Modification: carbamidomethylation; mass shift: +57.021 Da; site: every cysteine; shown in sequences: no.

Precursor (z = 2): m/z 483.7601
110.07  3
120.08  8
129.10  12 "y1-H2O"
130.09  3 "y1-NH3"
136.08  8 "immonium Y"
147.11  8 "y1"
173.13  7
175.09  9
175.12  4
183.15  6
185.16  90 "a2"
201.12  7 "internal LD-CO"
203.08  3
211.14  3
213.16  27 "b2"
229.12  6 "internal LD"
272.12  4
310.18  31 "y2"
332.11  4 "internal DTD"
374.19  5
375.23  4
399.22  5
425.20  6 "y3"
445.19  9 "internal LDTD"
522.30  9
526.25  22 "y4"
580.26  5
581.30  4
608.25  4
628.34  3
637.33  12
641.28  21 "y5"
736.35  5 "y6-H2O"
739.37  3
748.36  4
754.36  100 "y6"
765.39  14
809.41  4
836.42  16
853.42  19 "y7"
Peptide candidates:
#1 LVLDTDYK - 99%
Calculated mass: 965.5070 Da
Explained intensity: 73%
Backbone bonds with an ion: 7 of 7
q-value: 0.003
Species: Bos taurus

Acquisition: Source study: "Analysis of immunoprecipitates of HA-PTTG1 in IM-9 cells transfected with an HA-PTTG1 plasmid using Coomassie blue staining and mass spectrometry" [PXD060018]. The material is from Homo sapiens. The sample: strain: IM-9; material: cells; genotype: overexpression of HA-PTTG1; treatment: anti-HA immunoprecipitation (bait HA-PTTG1); extract: anti-HA agarose immunoprecipitate, SDS-PAGE gel bands. Proteolysis was carried out with trypsin. Data were collected with HCD fragmentation on LTQ Orbitrap.